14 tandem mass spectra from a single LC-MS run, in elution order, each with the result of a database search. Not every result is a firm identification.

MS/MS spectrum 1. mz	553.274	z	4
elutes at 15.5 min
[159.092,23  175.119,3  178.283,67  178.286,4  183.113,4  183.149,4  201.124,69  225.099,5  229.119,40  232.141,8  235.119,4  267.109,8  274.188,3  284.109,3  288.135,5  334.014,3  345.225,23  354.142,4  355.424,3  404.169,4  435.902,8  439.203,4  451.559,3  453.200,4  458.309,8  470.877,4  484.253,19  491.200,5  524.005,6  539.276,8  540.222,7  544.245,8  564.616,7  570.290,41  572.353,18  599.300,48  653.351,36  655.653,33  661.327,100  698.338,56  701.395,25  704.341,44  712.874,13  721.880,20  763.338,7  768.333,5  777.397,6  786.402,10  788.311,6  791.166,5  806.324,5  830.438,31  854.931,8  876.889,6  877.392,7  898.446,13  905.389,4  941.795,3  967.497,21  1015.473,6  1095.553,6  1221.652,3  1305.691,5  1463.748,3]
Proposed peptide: VEWSHEHPIQHEENILGR
Chance of being right: 99%
Calculated monoisotopic mass: 2209.0665 Da
Bond coverage: 16 of 17
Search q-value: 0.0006
Measured neutral mass: 2209.067 Da
Labelled peaks:
159.092: imm W
175.119: y1
201.124: a2
225.099: internal SH
229.119: b2
232.141: y2
235.119: internal HP
267.109: internal HE
345.225: y3
354.142: internal SHE
404.169: internal HEH
435.902: y11 3+
453.200: b7 2+
458.309: y4
484.253: y8 2+
491.200: internal SHEH
539.276: y9-H2O 2+
540.222: internal EWSH
570.290: y14 3+
572.353: y5
599.300: y15 3+
653.351: y11 2+
661.327: y16 3+
701.395: y6
704.341: y17 3+
712.874: y12-H2O 2+
721.880: y12 2+
768.333: b6
777.397: y13-H2O 2+
786.402: y13 2+
830.438: y7
854.931: y14 2+
876.889: b14 2+
877.392: a7
898.446: y15 2+
905.389: b7
967.497: y8
1095.553: y9
1305.691: y11

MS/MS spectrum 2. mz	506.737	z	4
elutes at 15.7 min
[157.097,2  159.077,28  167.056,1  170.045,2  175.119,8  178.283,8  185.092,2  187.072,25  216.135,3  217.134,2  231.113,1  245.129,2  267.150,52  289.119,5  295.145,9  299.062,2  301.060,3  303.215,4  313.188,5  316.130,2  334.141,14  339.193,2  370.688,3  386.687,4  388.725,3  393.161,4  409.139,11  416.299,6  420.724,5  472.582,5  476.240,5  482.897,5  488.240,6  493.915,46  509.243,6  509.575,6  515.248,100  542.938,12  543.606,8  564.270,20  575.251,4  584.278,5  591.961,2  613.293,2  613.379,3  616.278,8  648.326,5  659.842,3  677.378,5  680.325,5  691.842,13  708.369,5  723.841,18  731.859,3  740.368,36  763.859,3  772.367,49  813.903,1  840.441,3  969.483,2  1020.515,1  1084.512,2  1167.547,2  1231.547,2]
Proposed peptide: GEFFPSKM(+15.99)DEYNM(+15.99)IKR
Chance of being right: 99%
Calculated monoisotopic mass: 2022.9179 Da
Bond coverage: 13 of 15
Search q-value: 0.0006
Measured neutral mass: 2022.919 Da
Labelled peaks:
157.097: internal PS-CO
159.077: a2
175.119: y1
185.092: internal PS
187.072: b2
216.135: internal SK
217.134: internal FP-CO
245.129: internal FP
267.150: internal FF-CO
295.145: internal FF
303.215: y2
313.188: internal PSK
316.130: b3-H2O
334.141: b3
339.193: y5 2+
388.725: y6-CH4SO 2+
416.299: y3
420.724: y6 2+
476.240: y7-H2O 2+
482.897: y11 3+
515.248: y12 3+
564.270: y13 3+
575.251: internal PSKM(+15.99)D
584.278: y9-CH4SO 2+
613.293: y14 3+
613.379: y5-CH4SO
616.278: y9 2+
648.326: y10-CH4SO 2+
677.378: y5
680.325: y10 2+
691.842: y11-CH4SO 2+
723.841: y11 2+
740.368: y12-CH4SO 2+
763.859: y12-NH3 2+
772.367: y12 2+
840.441: y6
969.483: y7
1020.515: y8-CH4SO
1084.512: y8
1167.547: y9-CH4SO
1231.547: y9

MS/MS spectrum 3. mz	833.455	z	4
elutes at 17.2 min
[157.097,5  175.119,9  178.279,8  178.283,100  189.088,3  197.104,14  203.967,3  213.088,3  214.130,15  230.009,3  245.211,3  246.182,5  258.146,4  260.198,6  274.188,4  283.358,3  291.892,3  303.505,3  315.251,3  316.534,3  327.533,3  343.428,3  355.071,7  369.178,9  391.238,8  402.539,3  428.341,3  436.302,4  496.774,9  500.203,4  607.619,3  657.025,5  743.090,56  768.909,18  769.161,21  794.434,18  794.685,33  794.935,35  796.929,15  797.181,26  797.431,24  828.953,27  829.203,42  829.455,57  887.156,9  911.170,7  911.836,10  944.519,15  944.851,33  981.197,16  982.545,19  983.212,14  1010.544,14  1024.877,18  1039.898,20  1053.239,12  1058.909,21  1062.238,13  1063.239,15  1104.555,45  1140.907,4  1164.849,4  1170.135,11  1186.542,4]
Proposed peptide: unknown
Measured neutral mass: 3329.791 Da

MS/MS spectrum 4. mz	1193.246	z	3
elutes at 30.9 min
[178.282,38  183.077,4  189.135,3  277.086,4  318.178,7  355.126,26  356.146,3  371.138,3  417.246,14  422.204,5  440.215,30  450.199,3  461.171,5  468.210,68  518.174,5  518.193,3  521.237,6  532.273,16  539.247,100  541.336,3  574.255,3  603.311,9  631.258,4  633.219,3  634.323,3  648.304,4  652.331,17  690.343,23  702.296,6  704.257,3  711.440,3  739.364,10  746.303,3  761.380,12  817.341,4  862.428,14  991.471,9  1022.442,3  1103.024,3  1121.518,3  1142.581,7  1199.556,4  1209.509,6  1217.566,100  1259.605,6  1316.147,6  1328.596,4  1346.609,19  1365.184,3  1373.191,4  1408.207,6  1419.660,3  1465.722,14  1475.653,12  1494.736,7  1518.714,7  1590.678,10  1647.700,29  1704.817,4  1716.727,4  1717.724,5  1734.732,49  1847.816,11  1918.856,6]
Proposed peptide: SNQGTC(+57.02)YNQRPIVSVGDEVVKGEILADGPSMEK
Chance of being right: 90%
Calculated monoisotopic mass: 3576.7188 Da
Bond coverage: 7 of 32
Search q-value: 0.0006
Measured neutral mass: 3576.716 Da
Labelled peaks:
574.255: y5-NH3
648.304: y6
746.303: y7-NH3
817.341: y8-NH3
1209.509: b10
1259.605: b23 2+
1316.147: b24 2+
1408.207: b26 2+
1465.722: b27 2+
1518.714: b13
1704.817: b15

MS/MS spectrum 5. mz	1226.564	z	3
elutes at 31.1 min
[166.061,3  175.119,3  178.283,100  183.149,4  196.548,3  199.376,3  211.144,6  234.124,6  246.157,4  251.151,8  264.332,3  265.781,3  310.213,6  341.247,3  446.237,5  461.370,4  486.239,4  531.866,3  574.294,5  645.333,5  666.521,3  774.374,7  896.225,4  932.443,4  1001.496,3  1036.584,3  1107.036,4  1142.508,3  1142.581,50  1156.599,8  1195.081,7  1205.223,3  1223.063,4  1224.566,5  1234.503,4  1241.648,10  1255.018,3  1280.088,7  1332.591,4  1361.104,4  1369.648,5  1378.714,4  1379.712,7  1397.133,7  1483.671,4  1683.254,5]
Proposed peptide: no peptide assigned
Measured neutral mass: 3676.670 Da

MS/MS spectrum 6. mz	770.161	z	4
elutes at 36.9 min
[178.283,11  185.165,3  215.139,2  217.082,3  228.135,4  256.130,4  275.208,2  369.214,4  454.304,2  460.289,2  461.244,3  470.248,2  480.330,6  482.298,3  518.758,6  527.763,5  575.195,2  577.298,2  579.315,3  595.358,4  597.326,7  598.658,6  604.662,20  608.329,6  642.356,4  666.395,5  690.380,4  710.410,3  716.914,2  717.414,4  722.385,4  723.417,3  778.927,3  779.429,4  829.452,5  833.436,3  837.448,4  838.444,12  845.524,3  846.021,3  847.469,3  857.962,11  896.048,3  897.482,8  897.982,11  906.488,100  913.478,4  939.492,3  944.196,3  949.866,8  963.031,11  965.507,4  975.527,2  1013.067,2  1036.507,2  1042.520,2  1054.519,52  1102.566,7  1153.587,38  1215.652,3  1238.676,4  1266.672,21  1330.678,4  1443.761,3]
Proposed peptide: not identified
Measured neutral mass: 3076.615 Da

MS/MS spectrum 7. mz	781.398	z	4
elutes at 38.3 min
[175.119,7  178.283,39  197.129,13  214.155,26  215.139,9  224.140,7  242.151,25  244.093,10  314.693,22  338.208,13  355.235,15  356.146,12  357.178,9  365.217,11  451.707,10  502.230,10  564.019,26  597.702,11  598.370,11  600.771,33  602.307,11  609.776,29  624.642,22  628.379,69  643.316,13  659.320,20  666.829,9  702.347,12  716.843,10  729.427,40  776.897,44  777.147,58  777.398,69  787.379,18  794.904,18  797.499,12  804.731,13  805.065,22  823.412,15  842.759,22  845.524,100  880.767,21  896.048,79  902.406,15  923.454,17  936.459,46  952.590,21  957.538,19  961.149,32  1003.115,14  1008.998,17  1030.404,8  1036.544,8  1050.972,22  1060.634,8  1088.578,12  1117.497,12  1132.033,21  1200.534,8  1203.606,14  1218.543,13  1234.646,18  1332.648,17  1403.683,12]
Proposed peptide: QLLQDLGREPTPEEIAEDMDLTPEKVR
Chance of being right: 99%
Calculated monoisotopic mass: 3121.5601 Da
Bond coverage: 14 of 26
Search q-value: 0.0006
Measured neutral mass: 3121.563 Da
Labelled peaks:
175.119: y1
197.129: internal LT-H2O
214.155: a2
215.139: internal LT
224.140: b2-H2O
242.151: b2
244.093: internal QD
314.693: y5 2+
338.208: b3-NH3
355.235: b3
356.146: internal PEE
357.178: internal LQD
365.217: y6 2+
602.307: y10 2+
624.642: y16 3+
628.379: y5
666.829: y11 2+
702.347: y12 2+
729.427: y6
776.897: p-H2O 4+
777.147: p-NH3 4+
777.398: p-NH3 4+ iso1
794.904: b14-H2O 2+
804.731: y21 3+
805.065: y21 3+ iso1
823.412: y14 2+
880.767: y23 3+
923.454: y24 3+
936.459: y16 2+
957.538: y8
961.149: y25 3+
1008.998: b18-H2O 2+
1036.544: b9-NH3
1088.578: y9
1132.033: b20-H2O 2+
1203.606: y10
1234.646: b11-NH3
1332.648: y11
1403.683: y12

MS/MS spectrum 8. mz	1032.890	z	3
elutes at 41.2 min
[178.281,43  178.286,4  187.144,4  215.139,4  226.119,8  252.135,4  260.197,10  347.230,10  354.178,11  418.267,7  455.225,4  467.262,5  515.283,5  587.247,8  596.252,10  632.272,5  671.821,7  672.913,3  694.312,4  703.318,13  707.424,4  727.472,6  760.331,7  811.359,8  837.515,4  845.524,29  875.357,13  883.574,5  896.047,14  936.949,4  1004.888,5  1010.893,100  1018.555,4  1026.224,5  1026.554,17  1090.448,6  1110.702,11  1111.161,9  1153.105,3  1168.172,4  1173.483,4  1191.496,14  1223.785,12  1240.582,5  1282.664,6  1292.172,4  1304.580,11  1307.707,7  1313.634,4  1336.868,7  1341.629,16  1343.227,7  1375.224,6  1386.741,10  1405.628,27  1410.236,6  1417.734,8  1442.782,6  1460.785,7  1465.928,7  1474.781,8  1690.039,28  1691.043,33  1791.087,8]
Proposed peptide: ERM(+15.99)SIQDTESITPQQLINIRPVIASIK
Chance of being right: 90%
Calculated monoisotopic mass: 3095.6649 Da
Bond coverage: 10 of 26
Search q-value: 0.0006
Measured neutral mass: 3095.648 Da
Labelled peaks:
260.197: y2
347.230: y3
354.178: internal PQQ
418.267: y4
455.225: internal TPQQ
467.262: internal PQQL
727.472: y7
845.524: y15 2+
883.574: y8
896.047: y16 2+
1110.702: y10
1223.785: y11
1336.868: y12
1410.236: b25-H2O 2+
1690.039: y15
1691.043: y15 iso1
1791.087: y16

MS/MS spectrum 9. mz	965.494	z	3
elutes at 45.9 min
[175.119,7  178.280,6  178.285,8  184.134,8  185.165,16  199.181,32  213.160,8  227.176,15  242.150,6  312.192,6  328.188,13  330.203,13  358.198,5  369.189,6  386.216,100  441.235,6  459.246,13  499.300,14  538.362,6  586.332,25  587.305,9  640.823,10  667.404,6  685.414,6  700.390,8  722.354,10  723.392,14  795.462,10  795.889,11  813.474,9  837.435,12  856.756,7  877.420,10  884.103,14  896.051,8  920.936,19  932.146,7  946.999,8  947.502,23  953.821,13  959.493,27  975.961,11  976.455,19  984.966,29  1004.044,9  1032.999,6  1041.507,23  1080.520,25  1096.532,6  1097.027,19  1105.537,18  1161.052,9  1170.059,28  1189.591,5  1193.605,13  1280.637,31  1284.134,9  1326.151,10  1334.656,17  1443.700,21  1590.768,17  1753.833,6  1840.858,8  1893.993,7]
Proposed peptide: DIESFYNVKPSYIHFGIKHSKQEK
Chance of being right: 55%
Alternative assignments: M(+15.99)SSFQPTITSALC(+57.02)IFSSRKIVDPHR (confidence 5%)
Measured neutral mass: 2893.460 Da
Labelled peaks for the leading candidate:
386.216: y3-H2O
499.300: y8 2+
640.823: b11 2+
722.354: b12 2+
1096.532: b9
1193.605: b10
1280.637: b11
1443.700: b12

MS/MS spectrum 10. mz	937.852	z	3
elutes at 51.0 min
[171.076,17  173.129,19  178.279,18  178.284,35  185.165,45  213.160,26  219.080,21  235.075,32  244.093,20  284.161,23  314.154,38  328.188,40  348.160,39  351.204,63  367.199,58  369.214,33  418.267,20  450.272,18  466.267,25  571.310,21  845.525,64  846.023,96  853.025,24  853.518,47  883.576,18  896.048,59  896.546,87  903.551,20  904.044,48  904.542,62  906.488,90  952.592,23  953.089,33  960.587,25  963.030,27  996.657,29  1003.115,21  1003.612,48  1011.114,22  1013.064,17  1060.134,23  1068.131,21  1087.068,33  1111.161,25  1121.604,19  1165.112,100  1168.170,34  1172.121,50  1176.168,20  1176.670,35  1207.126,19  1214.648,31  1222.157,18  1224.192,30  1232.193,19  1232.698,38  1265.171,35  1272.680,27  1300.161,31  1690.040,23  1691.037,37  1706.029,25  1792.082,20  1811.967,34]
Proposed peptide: M(+15.99)SIQDTNTITPQQLINIRPVIASIK at M+1
Chance of being right: 80%
Alternative assignments: M(+15.99)SIQDTESITPQQLINIRPVIASIK (confidence 10%)
Measured neutral mass: 2810.534 Da (M+1 peak)
Labelled peaks for the leading candidate:
171.076: b2-CH4SO
235.075: b2
284.161: b3-CH4SO
348.160: b3
418.267: y4
845.525: y15 2+
846.023: y15 2+ iso1
883.576: y8
896.048: y16 2+
896.546: y16 2+ iso1
952.592: y17 2+
953.089: y17 2+ iso1
996.657: y9
1003.115: y18 2+
1003.612: y18 2+ iso1
1060.134: y19 2+
1168.170: y21 2+
1232.193: y22 2+
1232.698: y22 2+ iso1
1690.040: y15
1691.037: y15 iso1

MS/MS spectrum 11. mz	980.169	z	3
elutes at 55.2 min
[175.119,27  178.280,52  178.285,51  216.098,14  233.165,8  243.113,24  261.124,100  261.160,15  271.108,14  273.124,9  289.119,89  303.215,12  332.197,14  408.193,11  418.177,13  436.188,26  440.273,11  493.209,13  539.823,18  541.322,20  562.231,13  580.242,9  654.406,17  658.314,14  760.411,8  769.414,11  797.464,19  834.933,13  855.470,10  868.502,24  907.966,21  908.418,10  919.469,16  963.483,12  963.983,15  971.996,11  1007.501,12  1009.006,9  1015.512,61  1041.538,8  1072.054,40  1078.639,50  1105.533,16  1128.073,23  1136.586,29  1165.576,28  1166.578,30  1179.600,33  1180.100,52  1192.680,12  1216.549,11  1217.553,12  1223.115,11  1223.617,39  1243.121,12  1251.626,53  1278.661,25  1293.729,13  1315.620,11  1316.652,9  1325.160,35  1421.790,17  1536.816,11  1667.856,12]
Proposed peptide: no reliable match
Measured neutral mass: 2937.485 Da

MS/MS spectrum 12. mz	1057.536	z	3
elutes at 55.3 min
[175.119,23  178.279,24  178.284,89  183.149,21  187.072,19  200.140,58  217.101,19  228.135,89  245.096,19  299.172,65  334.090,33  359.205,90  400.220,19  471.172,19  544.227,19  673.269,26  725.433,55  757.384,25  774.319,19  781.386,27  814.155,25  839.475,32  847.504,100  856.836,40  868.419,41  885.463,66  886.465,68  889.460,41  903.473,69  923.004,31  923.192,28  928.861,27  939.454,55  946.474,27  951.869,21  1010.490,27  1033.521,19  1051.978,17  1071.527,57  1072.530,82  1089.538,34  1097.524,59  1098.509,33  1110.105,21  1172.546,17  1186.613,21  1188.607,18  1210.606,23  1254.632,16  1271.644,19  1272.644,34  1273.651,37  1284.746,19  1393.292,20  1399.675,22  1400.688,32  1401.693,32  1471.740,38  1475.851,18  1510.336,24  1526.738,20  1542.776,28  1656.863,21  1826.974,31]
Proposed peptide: unknown
Measured neutral mass: 3169.586 Da

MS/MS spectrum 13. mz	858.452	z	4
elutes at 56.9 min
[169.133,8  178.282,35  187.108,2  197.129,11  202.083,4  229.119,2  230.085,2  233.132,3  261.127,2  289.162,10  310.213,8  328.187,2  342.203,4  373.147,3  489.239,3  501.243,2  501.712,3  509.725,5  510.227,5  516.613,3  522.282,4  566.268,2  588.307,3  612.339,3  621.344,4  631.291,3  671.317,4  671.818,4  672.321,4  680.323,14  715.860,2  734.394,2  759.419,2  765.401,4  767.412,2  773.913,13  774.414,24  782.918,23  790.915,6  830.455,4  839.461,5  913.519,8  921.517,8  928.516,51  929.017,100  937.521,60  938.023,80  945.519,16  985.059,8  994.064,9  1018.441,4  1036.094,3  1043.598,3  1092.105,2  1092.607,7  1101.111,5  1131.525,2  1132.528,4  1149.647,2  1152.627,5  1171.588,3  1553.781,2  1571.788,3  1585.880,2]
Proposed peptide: not identified
Measured neutral mass: 3429.779 Da

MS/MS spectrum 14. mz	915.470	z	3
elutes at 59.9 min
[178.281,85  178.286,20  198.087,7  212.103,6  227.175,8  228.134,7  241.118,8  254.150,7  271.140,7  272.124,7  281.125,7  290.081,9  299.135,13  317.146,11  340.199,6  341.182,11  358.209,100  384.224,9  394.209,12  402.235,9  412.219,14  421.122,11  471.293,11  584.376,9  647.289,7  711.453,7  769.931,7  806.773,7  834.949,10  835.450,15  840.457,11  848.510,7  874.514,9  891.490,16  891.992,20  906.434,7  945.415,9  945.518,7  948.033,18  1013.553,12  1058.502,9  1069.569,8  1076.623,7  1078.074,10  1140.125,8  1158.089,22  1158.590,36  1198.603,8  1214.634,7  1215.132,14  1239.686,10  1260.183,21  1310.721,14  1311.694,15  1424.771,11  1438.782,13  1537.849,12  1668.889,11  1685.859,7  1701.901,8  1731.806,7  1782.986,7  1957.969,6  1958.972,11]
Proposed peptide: GTGTLC(+57.02)EMLLMVQAYQHNILLPNK
Chance of being right: 99%
Calculated monoisotopic mass: 2743.3859 Da
Bond coverage: 15 of 23
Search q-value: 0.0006
Measured neutral mass: 2743.388 Da
Labelled peaks:
198.087: b3-H2O
212.103: internal PN
227.175: internal LL
228.134: internal VQ
290.081: internal C(+57.02)E
299.135: b4-H2O
317.146: b4
340.199: y3-H2O
341.182: y3-NH3
358.209: y3
412.219: b5-H2O
421.122: internal C(+57.02)EM
471.293: y4
584.376: y5
834.949: y14 2+
835.450: y14 2+ iso1
891.490: y15 2+
891.992: y15 2+ iso1
945.415: b9-H2O
948.033: y16 2+
1013.553: y17 2+
1058.502: b10-H2O
1069.569: y18-NH3 2+
1076.623: y9
1078.074: y18 2+
1158.089: y19 2+
1158.590: y19 2+ iso1
1214.634: y20 2+
1215.132: y20 2+ iso1
1239.686: y10
1310.721: y11
1438.782: y12
1537.849: y13
1668.889: y14

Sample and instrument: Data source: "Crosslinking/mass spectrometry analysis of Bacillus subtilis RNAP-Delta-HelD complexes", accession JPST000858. Sample details: organism: Bacillus subtilis; material: purified RNA polymerase complex; genotype: RNAP from helD and rpoE (delta) deletion strain; treatment: HelD added; extract: SEC-enriched crosslinked peptides; fraction: SEC fraction 5. The digesting enzyme was trypsin. Instrument for these spectra: Orbitrap Fusion Lumos.